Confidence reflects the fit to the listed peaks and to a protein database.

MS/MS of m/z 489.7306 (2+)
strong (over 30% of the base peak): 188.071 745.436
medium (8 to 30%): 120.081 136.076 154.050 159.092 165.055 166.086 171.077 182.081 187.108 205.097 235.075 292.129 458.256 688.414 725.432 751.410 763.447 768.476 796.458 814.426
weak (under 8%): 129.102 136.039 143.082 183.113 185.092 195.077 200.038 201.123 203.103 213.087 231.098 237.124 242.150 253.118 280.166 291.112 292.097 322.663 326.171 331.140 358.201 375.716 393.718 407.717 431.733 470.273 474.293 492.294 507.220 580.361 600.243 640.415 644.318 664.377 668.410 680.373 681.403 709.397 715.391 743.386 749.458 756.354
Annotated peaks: y1 +W at 205.097 | y2 +S at 292.129 | y5 +GTG at 507.220 | b2 +ET at 231.098 | y3-H2O at 331.140 | b2-H2O at 213.087 | b3-H2O at 326.171 | b8-H2O at 756.354 | a2 at 203.103 | W immonium at 159.092
Assignment: ETIQGTGSW
Confidence: 90%
PTMs: none
Elemental formula: C42H63N11O16
Calculated monoisotopic mass: 977.4454 Da
Error: +1.2 ppm
Bonds covered: 4 of 8
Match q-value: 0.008
Species: Homo sapiens
Measured neutral mass: 977.447 Da
Probably co-isolated: SM(ox)GPVRVAF (2+), giving y1 at 166.086 | b2 at 235.075 | y2 at 237.124 | b3 at 292.097 | y4 at 492.294 | b6 at 644.318 | y6 at 688.414 | b7 at 743.386 | y7 at 745.436 | b8 at 814.426

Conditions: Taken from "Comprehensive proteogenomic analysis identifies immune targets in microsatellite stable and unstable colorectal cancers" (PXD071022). Sample species: Homo sapiens. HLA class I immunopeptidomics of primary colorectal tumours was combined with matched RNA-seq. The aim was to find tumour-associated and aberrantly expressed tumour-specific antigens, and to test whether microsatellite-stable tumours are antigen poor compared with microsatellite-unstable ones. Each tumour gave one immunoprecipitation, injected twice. The sample: material: primary tumor tissue (large intestine); clinical group: colorectal adenocarcinoma; extract: HLA class I peptides (W6/32 immunoprecipitation). No enzymatic digestion preceded the measurement of these peptides. Instrument: Orbitrap Ascend.